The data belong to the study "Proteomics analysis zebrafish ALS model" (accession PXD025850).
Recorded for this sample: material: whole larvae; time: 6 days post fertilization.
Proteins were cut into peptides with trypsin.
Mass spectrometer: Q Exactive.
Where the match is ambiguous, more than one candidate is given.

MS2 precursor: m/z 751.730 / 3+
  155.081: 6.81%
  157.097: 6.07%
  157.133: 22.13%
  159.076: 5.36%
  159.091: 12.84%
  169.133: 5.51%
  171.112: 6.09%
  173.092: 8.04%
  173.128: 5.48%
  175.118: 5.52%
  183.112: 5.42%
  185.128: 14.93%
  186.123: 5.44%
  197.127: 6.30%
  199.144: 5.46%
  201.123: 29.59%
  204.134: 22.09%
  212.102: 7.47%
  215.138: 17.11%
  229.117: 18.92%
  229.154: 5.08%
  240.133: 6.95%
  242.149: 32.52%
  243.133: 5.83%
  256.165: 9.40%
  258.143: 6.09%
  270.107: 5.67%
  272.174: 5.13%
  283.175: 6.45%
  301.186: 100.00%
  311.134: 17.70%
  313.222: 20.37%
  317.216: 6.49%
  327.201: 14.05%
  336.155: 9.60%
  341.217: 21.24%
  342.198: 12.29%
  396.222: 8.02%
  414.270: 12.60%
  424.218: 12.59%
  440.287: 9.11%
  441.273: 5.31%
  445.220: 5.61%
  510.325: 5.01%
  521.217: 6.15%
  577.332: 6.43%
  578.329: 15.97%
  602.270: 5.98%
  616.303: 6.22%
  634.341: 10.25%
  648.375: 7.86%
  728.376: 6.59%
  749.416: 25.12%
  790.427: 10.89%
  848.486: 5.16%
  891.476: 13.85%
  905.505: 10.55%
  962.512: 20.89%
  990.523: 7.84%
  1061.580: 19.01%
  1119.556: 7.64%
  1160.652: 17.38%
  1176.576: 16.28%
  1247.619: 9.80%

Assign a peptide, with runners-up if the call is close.
DLLVHPVTDEGATGVTAYLPGK
Posterior probability: 99%
Close rivals: -

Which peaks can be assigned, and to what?
y2-H2O at 186.12, a2 at 201.12, y2 at 204.13, b2 at 229.12, internal-TGV-H2O at 240.13, internal-TGV at 258.14, y3-H2O at 283.18, y3 at 301.19, internal-TAY at 336.16, b3 at 342.20, y4 at 414.27, b4 at 441.27, y5 at 577.33, b5 at 578.33, y6 at 648.38, y7 at 749.42, y8 at 848.49, y9 at 905.51, b9 at 990.52, b10 at 1119.56, b11 at 1176.58, b12 at 1247.62

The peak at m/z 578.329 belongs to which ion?
Peak at m/z 578.329, assigned b5: the first 5 residues (DLLVH), charge 1+.

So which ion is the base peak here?
mz=301.186; ion=y3; description=the last 3 residues (PGK), charge 1+